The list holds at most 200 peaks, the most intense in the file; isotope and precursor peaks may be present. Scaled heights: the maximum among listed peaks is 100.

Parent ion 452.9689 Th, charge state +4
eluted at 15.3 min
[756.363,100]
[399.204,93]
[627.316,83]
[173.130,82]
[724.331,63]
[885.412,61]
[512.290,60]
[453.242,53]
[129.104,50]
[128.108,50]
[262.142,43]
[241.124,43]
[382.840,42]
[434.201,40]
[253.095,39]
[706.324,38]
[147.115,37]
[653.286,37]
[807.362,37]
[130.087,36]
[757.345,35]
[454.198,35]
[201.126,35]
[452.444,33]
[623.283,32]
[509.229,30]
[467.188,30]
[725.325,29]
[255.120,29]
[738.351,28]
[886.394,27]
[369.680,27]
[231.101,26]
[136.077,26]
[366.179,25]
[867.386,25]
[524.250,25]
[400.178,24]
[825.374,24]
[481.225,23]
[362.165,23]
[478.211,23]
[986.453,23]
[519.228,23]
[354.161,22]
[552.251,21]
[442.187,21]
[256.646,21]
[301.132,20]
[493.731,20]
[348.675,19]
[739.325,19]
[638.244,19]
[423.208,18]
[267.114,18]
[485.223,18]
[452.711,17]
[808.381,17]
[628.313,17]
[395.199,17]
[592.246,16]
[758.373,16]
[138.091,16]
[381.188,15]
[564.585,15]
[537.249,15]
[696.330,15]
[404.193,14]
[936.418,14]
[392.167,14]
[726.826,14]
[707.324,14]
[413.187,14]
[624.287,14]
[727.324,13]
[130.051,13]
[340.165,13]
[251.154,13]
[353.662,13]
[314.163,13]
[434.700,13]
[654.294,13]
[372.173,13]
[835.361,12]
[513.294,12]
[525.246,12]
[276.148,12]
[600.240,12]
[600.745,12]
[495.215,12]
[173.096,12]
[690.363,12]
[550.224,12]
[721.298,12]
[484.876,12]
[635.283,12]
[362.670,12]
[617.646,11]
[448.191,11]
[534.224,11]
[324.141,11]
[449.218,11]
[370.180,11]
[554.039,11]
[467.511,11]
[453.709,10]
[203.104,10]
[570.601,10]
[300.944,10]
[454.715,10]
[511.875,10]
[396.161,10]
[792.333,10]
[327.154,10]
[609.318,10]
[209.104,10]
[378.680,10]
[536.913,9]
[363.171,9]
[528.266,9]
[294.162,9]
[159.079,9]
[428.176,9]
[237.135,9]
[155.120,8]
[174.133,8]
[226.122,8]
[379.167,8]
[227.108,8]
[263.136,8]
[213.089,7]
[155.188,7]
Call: VTGVHEEATEEDIHDK
Posterior probability: 99%
PTMs: none | Molecular formula: C75H117N21O31 | Calculated mass: 1807.8224 Da | Mass error: +13.3 ppm | Cleavages seen: 11 of 15 | From protein: RNA-binding protein 8A (RBM8A, Q9Y5S9) | Location: 77-92 | Residues whose order the peaks leave open: G3-V4, H5-A8
What each peak is: {"129.104": "y_1-H2O", "130.087": "y_1-NH3", "147.115": "y_1", "173.130": "a_2", "174.133": "a_2 13C", "201.126": "b_2", "256.646": "y_4²⁺", "262.142": "y_2", "294.162": "GVH internal", "314.163": "y_5²⁺", "369.680": "y_6-H2O²⁺", "370.180": "y_6-H2O²⁺ 13C", "378.680": "y_6²⁺", "381.188": "y_3-H2O", "399.204": "y_3", "434.201": "y_7-H2O²⁺", "434.700": "y_7-H2O²⁺ 13C", "485.223": "y_8-NH3²⁺", "493.731": "y_8²⁺", "512.290": "y_4", "513.294": "y_4 13C", "536.913": "y_14³⁺", "537.249": "y_14³⁺ 13C", "570.601": "y_15³⁺", "627.316": "y_5", "726.826": "y_12²⁺", "727.324": "y_12²⁺ 13C", "738.351": "y_6-H2O", "739.325": "y_6-NH3", "756.363": "y_6", "867.386": "y_7-H2O", "885.412": "y_7", "986.453": "y_8"}

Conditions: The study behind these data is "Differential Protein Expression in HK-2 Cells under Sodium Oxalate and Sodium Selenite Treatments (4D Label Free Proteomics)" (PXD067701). Biological source: Homo sapiens. The sample: strain: HK-2; material: cells; treatment: sodium oxalate. For digestion, trypsin was used. Spectra from Q Exactive, fragmentation method HCD.